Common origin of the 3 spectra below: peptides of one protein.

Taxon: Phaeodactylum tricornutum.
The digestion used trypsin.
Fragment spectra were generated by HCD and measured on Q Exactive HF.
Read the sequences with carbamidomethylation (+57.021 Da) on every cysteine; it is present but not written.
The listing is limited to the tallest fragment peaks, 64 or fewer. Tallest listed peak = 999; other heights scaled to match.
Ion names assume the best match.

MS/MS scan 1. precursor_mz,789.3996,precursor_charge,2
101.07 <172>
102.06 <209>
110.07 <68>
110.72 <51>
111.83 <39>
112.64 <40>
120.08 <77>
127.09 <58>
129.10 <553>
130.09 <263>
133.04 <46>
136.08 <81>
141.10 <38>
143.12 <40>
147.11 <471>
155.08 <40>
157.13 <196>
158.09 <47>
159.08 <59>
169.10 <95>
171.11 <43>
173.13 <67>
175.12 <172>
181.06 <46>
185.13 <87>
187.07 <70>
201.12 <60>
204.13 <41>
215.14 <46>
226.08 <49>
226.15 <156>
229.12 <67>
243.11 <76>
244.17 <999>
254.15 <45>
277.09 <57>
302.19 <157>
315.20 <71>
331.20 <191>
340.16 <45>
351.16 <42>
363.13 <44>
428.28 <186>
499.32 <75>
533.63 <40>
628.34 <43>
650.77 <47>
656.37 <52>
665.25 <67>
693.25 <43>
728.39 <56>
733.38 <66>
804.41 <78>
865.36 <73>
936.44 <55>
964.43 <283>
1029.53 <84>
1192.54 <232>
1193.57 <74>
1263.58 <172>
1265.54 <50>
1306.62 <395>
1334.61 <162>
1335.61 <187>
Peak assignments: [(147.11, "y1 +K"), (244.17, "y2 +P"), (315.20, "y3 +A"), (665.25, "b5"), (865.36, "b7 +VT"), (964.43, "b8 +V"), (1192.54, "b10 +VE"), (1263.58, "b11 +A"), (1334.61, "b12 +A"), (129.10, "y1-H2O"), (130.09, "y1-NH3"), (226.15, "y2-H2O"), (936.44, "a8"), (1306.62, "a12"), (102.06, "imm E"), (136.08, "imm Y"), (1335.61, "b12 13C")]
Candidate: DDRYDVTVVEAAPK - highly likely

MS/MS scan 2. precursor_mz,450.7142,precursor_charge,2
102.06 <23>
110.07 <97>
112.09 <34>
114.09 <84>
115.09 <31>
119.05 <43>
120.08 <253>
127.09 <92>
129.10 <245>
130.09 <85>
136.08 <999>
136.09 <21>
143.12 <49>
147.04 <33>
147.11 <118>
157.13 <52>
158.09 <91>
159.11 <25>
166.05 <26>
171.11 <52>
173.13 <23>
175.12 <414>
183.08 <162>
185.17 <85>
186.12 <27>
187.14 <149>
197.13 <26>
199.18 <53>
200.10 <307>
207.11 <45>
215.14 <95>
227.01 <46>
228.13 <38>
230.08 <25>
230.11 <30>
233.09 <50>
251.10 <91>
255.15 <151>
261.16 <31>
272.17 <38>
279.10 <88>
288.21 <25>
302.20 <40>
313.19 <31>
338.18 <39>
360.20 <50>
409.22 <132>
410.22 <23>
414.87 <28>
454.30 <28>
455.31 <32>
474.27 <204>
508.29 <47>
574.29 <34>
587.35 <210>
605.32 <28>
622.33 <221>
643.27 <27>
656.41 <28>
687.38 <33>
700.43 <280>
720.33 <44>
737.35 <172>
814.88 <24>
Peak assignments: [(175.12, "y1 +R"), (409.22, "y3 +SF"), (508.29, "y4 +V"), (622.33, "y5 +N"), (737.35, "y6 +D"), (279.10, "b2 +YD"), (158.09, "y1-NH3"), (720.33, "y6-NH3"), (251.10, "a2"), (230.08, "int DN"), (112.09, "imm R-NH3"), (120.08, "imm F"), (136.08, "imm Y")]
Candidate: YDNVSFR - almost certain

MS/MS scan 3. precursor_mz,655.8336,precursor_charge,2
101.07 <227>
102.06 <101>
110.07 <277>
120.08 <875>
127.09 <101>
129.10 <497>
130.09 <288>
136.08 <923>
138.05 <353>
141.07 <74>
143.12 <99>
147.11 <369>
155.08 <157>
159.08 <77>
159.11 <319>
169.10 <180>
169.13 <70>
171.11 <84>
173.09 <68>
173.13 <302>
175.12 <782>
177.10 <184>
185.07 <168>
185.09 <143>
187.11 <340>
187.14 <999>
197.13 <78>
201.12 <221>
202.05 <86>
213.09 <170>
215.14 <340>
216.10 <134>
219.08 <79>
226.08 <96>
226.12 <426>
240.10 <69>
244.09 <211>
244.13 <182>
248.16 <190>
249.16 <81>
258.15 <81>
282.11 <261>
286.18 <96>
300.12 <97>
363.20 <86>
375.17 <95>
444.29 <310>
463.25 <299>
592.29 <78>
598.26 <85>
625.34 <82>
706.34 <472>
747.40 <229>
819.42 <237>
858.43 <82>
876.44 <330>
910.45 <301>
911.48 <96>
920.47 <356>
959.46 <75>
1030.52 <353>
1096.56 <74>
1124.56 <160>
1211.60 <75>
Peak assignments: [(147.11, "y1 +K"), (248.16, "y2 +T"), (463.25, "y4 +SQ"), (592.29, "y5 +E"), (706.34, "y6 +N"), (819.42, "y7 +L"), (920.47, "y8 +T"), (1124.56, "y10 +GF"), (1211.60, "y11 +S"), (187.11, "b2 +VS"), (244.13, "b3 +G"), (129.10, "y1-H2O"), (130.09, "y1-NH3"), (169.10, "b2-H2O"), (226.12, "b3-H2O"), (159.11, "a2"), (101.07, "imm Q"), (102.06, "imm E"), (120.08, "imm F")]
Candidate: VSGFTLNESQTK - almost certain

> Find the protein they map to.
Pds-like3, phytoene desaturase-like protein (PHATRDRAFT_15806, B7GA36).

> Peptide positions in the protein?
DDRYDVTVVEAAPK (30-43), YDNVSFR (160-166), VSGFTLNESQTK (252-263).

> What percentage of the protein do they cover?
The coverage comes to 33 of 506 residues, or 7%.